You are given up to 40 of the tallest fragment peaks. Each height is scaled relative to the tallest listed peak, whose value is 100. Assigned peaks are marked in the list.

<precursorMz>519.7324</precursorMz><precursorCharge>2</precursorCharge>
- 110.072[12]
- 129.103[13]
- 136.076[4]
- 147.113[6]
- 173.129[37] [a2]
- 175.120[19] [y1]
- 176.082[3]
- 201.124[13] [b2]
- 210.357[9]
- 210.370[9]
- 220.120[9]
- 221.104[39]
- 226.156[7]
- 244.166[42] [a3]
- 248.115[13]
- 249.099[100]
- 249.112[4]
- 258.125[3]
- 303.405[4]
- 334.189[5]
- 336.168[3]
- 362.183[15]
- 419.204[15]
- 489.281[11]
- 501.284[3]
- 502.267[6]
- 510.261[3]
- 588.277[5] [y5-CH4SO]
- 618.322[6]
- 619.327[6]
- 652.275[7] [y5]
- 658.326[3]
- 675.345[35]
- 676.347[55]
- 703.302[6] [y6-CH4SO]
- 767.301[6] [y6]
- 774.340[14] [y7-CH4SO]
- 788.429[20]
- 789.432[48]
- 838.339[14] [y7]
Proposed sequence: SLADSENM(ox)R
Certainty: 99%
Mods: oxidation on M8; Precursor error: +5.3 ppm; Explained intensity: 26%; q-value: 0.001; Neutral mass: 1037.450 Da

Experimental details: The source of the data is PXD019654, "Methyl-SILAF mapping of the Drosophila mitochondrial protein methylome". The sample is from Drosophila melanogaster. The peptides result from digestion with trypsin. Fragmentation = HCD.